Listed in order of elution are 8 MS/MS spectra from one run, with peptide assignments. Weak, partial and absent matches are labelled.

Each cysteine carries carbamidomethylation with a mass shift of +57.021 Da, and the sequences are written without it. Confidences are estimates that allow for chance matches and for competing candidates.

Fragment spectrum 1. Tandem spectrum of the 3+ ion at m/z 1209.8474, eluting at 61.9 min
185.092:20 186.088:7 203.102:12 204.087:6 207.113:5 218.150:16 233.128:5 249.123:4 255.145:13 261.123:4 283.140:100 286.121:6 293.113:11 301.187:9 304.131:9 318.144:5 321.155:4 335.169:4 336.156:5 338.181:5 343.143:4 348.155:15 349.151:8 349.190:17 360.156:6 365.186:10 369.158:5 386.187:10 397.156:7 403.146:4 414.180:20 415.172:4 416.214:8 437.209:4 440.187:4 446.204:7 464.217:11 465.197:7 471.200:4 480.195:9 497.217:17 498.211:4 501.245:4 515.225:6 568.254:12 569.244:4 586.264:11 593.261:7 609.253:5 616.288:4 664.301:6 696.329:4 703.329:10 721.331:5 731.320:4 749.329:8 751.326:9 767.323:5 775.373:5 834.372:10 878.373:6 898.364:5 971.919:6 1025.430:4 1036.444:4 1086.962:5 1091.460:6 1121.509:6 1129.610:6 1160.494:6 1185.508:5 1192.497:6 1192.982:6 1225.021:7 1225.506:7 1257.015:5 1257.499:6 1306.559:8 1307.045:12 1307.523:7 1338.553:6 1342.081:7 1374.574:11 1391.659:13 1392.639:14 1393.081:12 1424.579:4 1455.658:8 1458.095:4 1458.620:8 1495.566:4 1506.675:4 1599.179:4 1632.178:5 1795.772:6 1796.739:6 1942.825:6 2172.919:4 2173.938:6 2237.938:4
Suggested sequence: TTYPGQMTAYEFTEFCEDNRSSLM(+15.99)SAEDMAK at M+1 90%
Share of listed intensity explained: 52% | Protein's organism: Leishmania mexicana | Precursor neutral mass: 3626.520 Da (M+1 peak) | Residues whose order the peaks leave open: Y3-M7, T8-A9, F12-D18, N19-R20, S21-L23, A30-K31
Fragment matches:
ion	m/z
b2-H2O	185.09
b2	203.10
y2	218.15
internal-PGQ	283.14
internal-MTA-H2O	286.12
internal-MTA	304.13
internal-YPG	318.14
internal-TAY	336.16
b3-H2O	348.16
y3	349.19
internal-SAED	403.15
internal-PGQM	414.18
y4-H2O	446.20
y4	464.22
internal-TAYE	465.20
y9-H2O 2+	497.22
internal-PGQMT	515.23
internal-PGQMTA	586.26
y5	593.26
y6	664.30
y7	751.33
y8-CH4SO	834.37
y8	898.36
y11-CH4SO	1121.51
y20-CH4SO 2+	1160.49
y11	1185.51
y20 2+	1192.50
y21-CH4SO 2+	1225.02
b11-H2O	1225.51
y21 2+	1257.02
y22 2+	1338.55
y13-CH4SO	1391.66
y24 2+	1424.58
y13	1455.66
y14-CH4SO	1506.68
y17-CH4SO	1942.83
y19-CH4SO	2172.92
y19-CH4SO 13C	2173.94

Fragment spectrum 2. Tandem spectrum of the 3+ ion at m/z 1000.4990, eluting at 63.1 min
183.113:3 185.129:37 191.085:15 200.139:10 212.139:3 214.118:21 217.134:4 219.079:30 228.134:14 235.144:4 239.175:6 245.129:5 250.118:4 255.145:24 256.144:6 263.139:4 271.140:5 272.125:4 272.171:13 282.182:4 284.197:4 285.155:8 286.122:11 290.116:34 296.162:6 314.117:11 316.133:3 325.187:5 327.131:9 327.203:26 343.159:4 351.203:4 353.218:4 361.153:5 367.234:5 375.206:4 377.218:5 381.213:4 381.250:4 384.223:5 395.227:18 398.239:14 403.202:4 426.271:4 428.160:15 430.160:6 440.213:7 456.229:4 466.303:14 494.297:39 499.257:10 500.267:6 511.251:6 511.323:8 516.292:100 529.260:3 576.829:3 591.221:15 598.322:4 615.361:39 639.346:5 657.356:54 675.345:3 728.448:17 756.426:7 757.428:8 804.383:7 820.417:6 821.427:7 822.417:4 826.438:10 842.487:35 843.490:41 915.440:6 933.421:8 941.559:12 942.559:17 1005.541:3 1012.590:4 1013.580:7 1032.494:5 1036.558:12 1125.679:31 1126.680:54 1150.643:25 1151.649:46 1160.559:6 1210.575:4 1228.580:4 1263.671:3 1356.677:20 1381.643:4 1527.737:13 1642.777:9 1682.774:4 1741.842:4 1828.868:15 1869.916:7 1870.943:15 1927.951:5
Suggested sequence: SMAIAVN(+0.98)GVNLVSVDGNPVQVEERADADK at M+1 75%; SMAIAVNGVN(+0.98)LVSVDGNPVQVEERADADK at M+1 10%
Protein's organism: Leishmania mexicana | Precursor neutral mass: 2998.475 Da (M+1 peak)
Fragment matches for the leading candidate:
ion	m/z
a2	191.09
b2	219.08
b3	290.12
a4	375.21
b4	403.20
b5-H2O	456.23
y6	675.35
y7	804.38
y8	933.42
y9	1032.49
y10	1160.56
y12	1356.68
y14	1527.74
y15	1642.78
y16	1741.84
y17	1828.87
y18	1927.95

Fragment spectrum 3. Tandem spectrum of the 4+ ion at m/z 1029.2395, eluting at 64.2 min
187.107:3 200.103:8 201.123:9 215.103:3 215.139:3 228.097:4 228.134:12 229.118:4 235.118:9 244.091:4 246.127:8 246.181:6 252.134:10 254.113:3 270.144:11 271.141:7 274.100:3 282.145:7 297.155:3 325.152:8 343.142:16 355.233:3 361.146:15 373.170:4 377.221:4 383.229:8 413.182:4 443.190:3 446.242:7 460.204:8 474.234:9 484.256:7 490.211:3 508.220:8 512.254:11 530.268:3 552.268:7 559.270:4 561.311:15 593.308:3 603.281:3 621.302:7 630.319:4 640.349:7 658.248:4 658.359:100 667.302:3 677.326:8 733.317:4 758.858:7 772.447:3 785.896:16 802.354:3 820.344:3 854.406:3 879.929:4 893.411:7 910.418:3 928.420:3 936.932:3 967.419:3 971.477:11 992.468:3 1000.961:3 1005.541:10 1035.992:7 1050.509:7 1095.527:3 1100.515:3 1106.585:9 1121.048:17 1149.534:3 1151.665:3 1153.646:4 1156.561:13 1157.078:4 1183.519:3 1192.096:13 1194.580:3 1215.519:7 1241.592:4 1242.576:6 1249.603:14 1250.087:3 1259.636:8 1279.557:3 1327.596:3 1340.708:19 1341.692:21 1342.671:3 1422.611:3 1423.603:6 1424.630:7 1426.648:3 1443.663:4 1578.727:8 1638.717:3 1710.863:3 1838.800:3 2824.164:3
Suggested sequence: LSCLFSGGASTTGNSISSADVVQDSSDQPHTFSLPPSMVK at M+2 85%
Share of listed intensity explained: 41% | Protein's organism: Leishmania mexicana | Precursor neutral mass: 4112.929 Da (M+2 peak) | Residues whose order the peaks leave open: L1-S2, C3-L4, S6-A9, S10-V21, D24-Q28, P29-H30, F32-L34, P36-S37, V39-K40
Fragment matches:
ion	m/z
b2	201.12
y2	246.18
internal-PPS	282.15
b3-H2O	343.14
internal-SADV	373.17
y3	377.22
internal-PPSM	413.18
y4-H2O	446.24
b4	474.23
internal-SCLF	508.22
internal-PPSMV	512.25
y5	561.31
a5	593.31
b5	621.30
y6-H2O	640.35
y6	658.36
b9	893.41
y17-NH3 2+	928.42
y17 2+	936.93
y18-NH3 2+	992.47
y18 2+	1000.96
y9	1005.54
y19 2+	1050.51
y10	1106.59
y12	1340.71
b15-H2O	1422.61
b15-NH3	1423.60

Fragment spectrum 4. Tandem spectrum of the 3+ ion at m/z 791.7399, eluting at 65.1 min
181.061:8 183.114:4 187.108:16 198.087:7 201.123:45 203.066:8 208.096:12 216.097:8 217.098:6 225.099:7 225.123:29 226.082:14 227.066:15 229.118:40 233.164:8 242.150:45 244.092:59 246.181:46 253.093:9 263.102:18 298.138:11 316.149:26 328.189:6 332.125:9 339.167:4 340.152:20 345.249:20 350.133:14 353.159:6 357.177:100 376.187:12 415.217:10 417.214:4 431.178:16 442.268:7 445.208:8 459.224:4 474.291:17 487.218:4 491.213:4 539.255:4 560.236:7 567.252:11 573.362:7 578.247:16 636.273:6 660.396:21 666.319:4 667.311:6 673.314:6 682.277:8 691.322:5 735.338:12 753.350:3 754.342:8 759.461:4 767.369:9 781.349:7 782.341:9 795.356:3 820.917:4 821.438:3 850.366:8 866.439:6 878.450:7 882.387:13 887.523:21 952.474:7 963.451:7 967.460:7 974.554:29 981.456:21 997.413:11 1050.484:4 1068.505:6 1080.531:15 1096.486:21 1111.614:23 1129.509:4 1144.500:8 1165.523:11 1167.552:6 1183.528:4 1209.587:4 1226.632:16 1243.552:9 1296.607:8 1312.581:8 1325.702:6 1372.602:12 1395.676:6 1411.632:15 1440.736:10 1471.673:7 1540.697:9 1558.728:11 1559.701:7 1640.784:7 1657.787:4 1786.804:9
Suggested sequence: IQDLFDSLDVDHSGAVSVEVVK at M+1 99%
Share of listed intensity explained: 45% | Protein's organism: Leishmania mexicana | Precursor neutral mass: 2372.198 Da (M+1 peak) | Residues whose order the peaks leave open: I1-Q2, L4-F5, S7-L8, G14-A15, V21-K22
Fragment matches:
ion	m/z
internal-SGA-H2O	198.09
internal-SGA	216.10
b2-NH3	225.12
b2	242.15
y2	246.18
internal-DSL-H2O	298.14
internal-DSL	316.15
internal-LDV	328.19
internal-FDS-H2O	332.13
b3-H2O	339.17
b3-NH3	340.15
y3	345.25
internal-FDS	350.13
internal-HSGA	353.16
b3	357.18
internal-DLF	376.19
internal-SLDV	415.22
internal-DSLD	431.18
y4	474.29
internal-DLFD	491.21
y5	573.36
y6	660.40
b12-NH3 2+	691.32
y7	759.46
y16 2+	820.92
y17 2+	878.45
y9	887.52
y10	974.55
y11	1111.61
y12	1226.63
y13	1325.70
y14	1440.74

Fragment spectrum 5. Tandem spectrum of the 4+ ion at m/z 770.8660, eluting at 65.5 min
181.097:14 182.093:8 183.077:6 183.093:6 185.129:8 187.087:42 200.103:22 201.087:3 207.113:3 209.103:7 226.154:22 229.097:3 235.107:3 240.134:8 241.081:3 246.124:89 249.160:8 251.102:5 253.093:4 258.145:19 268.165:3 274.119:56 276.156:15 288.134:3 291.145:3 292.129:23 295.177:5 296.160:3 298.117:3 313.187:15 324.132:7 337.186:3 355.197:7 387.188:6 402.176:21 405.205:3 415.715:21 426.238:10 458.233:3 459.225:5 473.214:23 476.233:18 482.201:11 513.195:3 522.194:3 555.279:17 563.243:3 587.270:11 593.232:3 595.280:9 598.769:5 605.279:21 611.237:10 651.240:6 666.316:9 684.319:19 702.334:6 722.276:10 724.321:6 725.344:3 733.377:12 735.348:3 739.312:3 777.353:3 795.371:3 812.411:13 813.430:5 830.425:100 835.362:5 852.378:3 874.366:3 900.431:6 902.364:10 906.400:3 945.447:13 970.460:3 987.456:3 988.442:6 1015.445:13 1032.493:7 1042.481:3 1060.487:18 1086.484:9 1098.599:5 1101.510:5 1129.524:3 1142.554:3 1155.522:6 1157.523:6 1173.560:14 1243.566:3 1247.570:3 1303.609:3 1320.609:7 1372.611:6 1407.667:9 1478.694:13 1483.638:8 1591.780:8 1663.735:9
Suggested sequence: SWQAIYQEGTDHAIASFLDDPKEAEEK at M+2 98%
Share of listed intensity explained: 67% | Protein's organism: Leishmania mexicana | Precursor neutral mass: 3079.435 Da (M+2 peak) | Residues whose order the peaks leave open: S1-W2, I5-Y6, E8-D11, H12-A13, E26-K27
Fragment matches:
ion	m/z
internal-EA-H2O	183.08
internal-AI	185.13
internal-QA	200.10
internal-EA	201.09
internal-SF-CO	207.11
internal-HA	209.10
internal-PK	226.15
internal-SF	235.11
a2	246.12
internal-DH	253.09
y2-H2O	258.15
b2	274.12
y2	276.16
internal-YQ	292.13
internal-QAI	313.19
internal-DHA	324.13
internal-PKE-H2O	337.19
internal-PKE	355.20
y3-H2O	387.19
b3	402.18
y3	405.21
y7 2+	415.72
b4	473.21
y4	476.23
internal-PKEAE	555.28
y5-H2O	587.27
y5	605.28
internal-PKEAEE	684.32
y6	733.38
y21 3+	777.35
y7-H2O	812.41
y7	830.43
y16 2+	900.43
y8	945.45
b8-H2O	988.44
y9-H2O	1042.48
y9	1060.49
y20 2+	1101.51
y10	1173.56
y23 2+	1303.61
y11	1320.61
y12	1407.67
y13	1478.69
y14	1591.78

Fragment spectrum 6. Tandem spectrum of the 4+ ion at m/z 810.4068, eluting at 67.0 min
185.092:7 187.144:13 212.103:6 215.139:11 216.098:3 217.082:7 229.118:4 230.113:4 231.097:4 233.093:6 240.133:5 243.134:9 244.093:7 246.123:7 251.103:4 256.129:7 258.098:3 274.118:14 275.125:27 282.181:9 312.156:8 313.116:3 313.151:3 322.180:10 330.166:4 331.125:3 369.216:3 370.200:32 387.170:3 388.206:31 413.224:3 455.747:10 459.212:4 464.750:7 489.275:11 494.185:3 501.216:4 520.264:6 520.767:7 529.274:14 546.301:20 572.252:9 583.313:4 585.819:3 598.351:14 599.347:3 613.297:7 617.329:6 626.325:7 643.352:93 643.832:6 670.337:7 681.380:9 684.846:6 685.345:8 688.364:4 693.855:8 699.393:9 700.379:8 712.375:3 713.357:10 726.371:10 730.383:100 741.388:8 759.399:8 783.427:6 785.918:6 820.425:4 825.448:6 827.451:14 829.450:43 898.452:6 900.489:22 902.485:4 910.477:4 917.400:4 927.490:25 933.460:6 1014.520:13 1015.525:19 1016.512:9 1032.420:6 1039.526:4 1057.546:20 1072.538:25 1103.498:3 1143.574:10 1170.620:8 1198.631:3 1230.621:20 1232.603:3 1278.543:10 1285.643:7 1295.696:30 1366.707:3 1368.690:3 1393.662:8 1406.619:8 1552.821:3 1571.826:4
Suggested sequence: HHLPLTQTEIDTLASWYSAGDAVSPGTGGVR at M+2 99%
Share of listed intensity explained: 76% | Protein's organism: Leishmania mexicana | Precursor neutral mass: 3237.598 Da (M+2 peak) | Residues whose order the peaks leave open: L13-A14, S15-W16, T27-R31
Fragment matches:
ion	m/z
internal-SP	185.09
internal-LT-CO	187.14
internal-TQ-H2O	212.10
internal-LT	215.14
internal-SAG	216.10
internal-DT	217.08
internal-ID	229.12
internal-TQ	230.11
internal-TE	231.10
internal-YS-H2O	233.09
b4 2+	243.13
internal-AGD	244.09
internal-SW-CO	246.12
internal-YS	251.10
internal-PGT	256.13
internal-SW	274.12
b2	275.13
internal-IDT-H2O	312.16
internal-PGTG	313.15
y7 2+	322.18
internal-IDT	330.17
internal-SAGD	331.13
b3-H2O	370.20
b3	388.21
b8-H2O 2+	455.75
internal-TEID	459.21
b8 2+	464.75
y5	489.28
b9-H2O 2+	520.26
b9-NH3 2+	520.77
b9 2+	529.27
y6	546.30
b10 2+	585.82
b5	598.35
y7-NH3	626.33
y7	643.35
internal-PLTQTE	670.34
b6-H2O	681.38
b12-H2O 2+	684.85
b12-NH3 2+	685.35
b12 2+	693.86
b6	699.39
y8-H2O	712.38
y8-NH3	713.36
y8	730.38
b13-H2O 2+	741.39
b14 2+	785.92
b15-H2O 2+	820.43
b7	827.45
y9	829.45
y10	900.49
b8-H2O	910.48
y11	1015.53
b9-H2O	1039.53
b9	1057.55
y12	1072.54
y13	1143.57
b10	1170.62
y14	1230.62
b11	1285.64
b12-H2O	1368.69
y15	1393.66
b14-H2O	1552.82

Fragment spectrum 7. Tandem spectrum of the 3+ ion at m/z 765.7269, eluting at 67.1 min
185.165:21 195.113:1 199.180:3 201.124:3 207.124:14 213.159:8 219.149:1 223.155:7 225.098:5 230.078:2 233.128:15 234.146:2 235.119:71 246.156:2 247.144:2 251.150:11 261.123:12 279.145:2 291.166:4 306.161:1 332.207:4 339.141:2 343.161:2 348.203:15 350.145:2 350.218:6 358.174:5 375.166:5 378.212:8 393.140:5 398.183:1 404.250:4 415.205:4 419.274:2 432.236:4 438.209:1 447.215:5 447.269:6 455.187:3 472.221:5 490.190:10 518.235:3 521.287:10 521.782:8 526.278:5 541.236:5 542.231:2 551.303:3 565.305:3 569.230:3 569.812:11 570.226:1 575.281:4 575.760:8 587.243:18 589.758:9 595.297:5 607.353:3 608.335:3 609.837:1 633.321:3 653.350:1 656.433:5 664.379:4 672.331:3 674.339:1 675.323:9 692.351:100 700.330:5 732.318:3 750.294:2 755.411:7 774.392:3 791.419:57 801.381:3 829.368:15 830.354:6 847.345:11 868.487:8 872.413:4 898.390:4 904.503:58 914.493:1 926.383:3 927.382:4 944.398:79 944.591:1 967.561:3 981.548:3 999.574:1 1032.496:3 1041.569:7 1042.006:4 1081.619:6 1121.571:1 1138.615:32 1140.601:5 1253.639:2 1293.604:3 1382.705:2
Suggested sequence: VIPPYNDLEDPHLVPYWAR at M+1 90%; VIPPYN(+0.98)DLEDPHLVPYWAR 10%
Share of listed intensity explained: 49% | Protein's organism: Leishmania mexicana | Precursor neutral mass: 2294.159 Da (M+1 peak) | Residues whose order the peaks leave open: V1-I2, P3-E9, A18-R19
Fragment matches for the leading candidate:
ion	m/z
a2	185.17
b2	213.16
y2	246.16
internal-NDL	343.16
internal-PHL	348.20
internal-DPH	350.15
internal-HLV	350.22
internal-PPY	358.17
internal-PYN	375.17
internal-YND	393.14
y3-NH3	415.21
y3	432.24
internal-PHLV	447.27
internal-PPYN	472.22
internal-PYND	490.19
y8 2+	521.29
y9 2+	569.81
internal-PPYND	587.24
y4	595.30
y5-NH3	675.32
y5	692.35
internal-PPYNDL	700.33
internal-PYNDLE	732.32
y6-NH3	774.39
y6	791.42
y7	904.50
y17-H2O 2+	1032.50
y8	1041.57
y9	1138.62
y10	1253.64

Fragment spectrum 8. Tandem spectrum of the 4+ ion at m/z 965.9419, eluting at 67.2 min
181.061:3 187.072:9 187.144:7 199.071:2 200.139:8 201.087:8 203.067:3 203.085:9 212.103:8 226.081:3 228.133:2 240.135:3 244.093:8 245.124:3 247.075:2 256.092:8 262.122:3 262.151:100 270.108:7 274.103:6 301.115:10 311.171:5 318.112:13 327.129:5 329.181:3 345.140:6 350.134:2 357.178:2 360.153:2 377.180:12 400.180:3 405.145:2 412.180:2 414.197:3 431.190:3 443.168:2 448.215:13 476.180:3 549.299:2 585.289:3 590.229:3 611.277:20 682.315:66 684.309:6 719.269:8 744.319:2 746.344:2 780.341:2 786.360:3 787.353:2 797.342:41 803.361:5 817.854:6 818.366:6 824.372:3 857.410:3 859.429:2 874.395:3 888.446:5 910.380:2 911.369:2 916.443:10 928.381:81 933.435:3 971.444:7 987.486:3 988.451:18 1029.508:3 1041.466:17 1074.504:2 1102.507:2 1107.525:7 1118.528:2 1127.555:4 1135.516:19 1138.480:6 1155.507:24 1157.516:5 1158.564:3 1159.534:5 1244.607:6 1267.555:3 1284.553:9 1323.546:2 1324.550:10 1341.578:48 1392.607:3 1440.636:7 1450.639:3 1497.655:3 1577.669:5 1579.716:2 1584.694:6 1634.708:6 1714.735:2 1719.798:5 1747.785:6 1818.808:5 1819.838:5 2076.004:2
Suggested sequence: MADSANEIRFPCGQGIAGTVAESGVGENIMDAYADSR at M+1 99%
Share of listed intensity explained: 81% | Precursor neutral mass: 3859.738 Da (M+1 peak) | Residues whose order the peaks leave open: M1-A2, I8-R9, P11-C12, G13-Q14, G18-E22, S36-R37
Fragment matches:
ion	m/z
internal-AD	187.07
internal-NI-CO	200.14
internal-AE	201.09
internal-DS	203.07
b2	203.09
internal-NE-H2O	226.08
internal-NI	228.13
internal-NE	244.09
y2-NH3	245.12
internal-MD	247.08
internal-ADS-H2O	256.09
y2	262.15
internal-ADS	274.10
internal-GEN	301.12
b3	318.11
internal-AGTV	329.18
internal-ADSA	345.14
internal-DAY	350.13
internal-NEI	357.18
y3-NH3	360.15
y3	377.18
internal-VGEN	400.18
b4	405.15
internal-GENI	414.20
y4-NH3	431.19
internal-PCGQ	443.17
y4	448.22
b5	476.18
b6	590.23
y5	611.28
y6	682.32
b7	719.27
b14-H2O 2+	780.34
y7	797.34
b15 2+	817.85
b16 2+	874.40
y8-H2O	910.38
y8	928.38
b9	988.45
y9	1041.47
a10	1107.53
b10	1135.52
y10-NH3	1138.48
y10	1155.51
y11	1284.55
y12-H2O	1323.55
y12-NH3	1324.55
y12	1341.58
b12	1392.61
y13	1440.64
y14	1497.66
b14	1577.67
y15	1584.69
b15	1634.71
y33-NH3 2+	1719.80
b16	1747.79
b17	1818.81

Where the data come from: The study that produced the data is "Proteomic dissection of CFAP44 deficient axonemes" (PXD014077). Source organism: Leishmania mexicana MHOM/GT/2001/U1103. Sample details: strain: MHOM/GT/2001/U1103 Cas9 T7; material: flagellar skeletons (axonemes) of promastigotes; genotype: parental (Cas9 T7); extract: detergent- and salt-insoluble flagellar skeleton fraction. Digest: trypsin. Instrument: Q Exactive (fragmentation by HCD).